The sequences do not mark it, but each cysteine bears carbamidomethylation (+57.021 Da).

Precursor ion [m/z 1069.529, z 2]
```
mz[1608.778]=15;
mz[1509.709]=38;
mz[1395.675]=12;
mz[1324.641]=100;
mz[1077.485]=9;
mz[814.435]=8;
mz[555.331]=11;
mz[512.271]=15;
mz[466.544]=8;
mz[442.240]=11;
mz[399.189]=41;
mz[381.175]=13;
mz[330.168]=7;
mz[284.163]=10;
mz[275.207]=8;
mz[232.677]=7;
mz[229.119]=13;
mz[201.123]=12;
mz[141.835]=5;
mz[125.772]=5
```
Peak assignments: 201.123: a2; 229.119: b2; 330.168: b3; 399.189: b4-H2O; 442.240: y4; 512.271: b5-H2O; 555.331: y5; 814.435: b8; 1324.641: y11; 1395.675: y12; 1509.709: y13; 1608.778: y14
Candidates, best first:
1. DITSIVNAPQDDWQIGHTK | 0.90
Elemental formula: C93H144N26O32
Calculated monoisotopic mass: 2137.0440 Da
Matched intensity: 82%
Precursor neutral mass: 2137.043 Da

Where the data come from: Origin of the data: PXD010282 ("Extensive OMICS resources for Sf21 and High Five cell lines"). The study's record names Spodoptera frugiperda and Trichoplusia ni. Conditions of this sample: strain: High Five; material: cells; extract: tryptic peptides, high pH reversed-phase prefractionated; method: MaxQuant Andromeda peak list, HCD FTMS. Digestion of the proteins employed trypsin. Where isotope peaks gave a fragment's charge, it was converted to its singly charged m/z.